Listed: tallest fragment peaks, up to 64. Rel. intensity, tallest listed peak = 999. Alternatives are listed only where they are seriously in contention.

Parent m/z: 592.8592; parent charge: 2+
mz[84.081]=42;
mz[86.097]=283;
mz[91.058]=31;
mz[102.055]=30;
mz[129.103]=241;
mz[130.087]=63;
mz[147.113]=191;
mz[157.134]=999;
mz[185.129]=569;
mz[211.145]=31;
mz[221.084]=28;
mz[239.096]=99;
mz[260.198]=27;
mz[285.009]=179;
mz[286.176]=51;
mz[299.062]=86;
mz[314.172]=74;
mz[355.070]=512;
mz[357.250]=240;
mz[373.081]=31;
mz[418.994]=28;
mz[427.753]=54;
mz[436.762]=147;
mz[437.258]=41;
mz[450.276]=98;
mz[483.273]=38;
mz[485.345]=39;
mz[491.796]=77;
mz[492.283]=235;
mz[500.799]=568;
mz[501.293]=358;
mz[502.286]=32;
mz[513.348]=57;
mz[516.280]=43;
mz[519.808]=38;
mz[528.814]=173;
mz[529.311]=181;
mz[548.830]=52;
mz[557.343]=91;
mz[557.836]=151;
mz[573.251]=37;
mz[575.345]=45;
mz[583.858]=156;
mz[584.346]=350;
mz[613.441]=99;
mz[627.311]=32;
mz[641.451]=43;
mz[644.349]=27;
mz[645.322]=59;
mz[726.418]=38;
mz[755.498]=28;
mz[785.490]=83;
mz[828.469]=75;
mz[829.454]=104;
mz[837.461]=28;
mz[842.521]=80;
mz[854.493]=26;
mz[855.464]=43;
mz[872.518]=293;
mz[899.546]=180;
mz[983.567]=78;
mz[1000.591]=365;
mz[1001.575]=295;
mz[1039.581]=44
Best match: AITGSNKRPLK
Probability: 99%
Formula: C51H93N17O15
Theoretical neutral mass: 1183.7037 Da
Error: +0.1 ppm
Bond coverage: 10 of 10
Observed mass: 1183.704 Da
Peak annotations: 147.113 [y1], 260.198 [y2], 357.250 [y3], 513.348 [y4], 641.451 [y5], 755.498 [y6], 842.521 [y7], 899.546 [y8], 450.276 [y8(2+)], 1000.591 [y9], 500.799 [y9(2+)], 557.343 [y10(2+)], 185.129 [b2], 286.176 [b3], 828.469 [b8], 519.808 [b10(2+)], 129.103 [y1-H2O], 130.087 [y1-NH3], 983.567 [y9-NH3], 491.796 [y9-H2O(2+)], 492.283 [y9-NH3(2+)], 548.830 [y10-NH3(2+)], 157.134 [a2], 583.858 [prec-H2O(2+)], 584.346 [prec-NH3(2+)], 211.145 [int. PL], 84.081 [immonium K-NH3], 86.097 [immonium L/I]
Probably mixed in: ALESGDKKPIK (2+, m/z 593.35): 314.172 [b3], 485.345 [y4], 573.251 [b6], 613.441 [y5], 785.490 [y7], 872.518 [y8], 1039.581 [b10]

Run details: Experimental condition: organism: unclassified Chromatiaceae bacterium; strain: isolate SS13; material: cells. Protease: trypsin. Acquired on Q Exactive HF.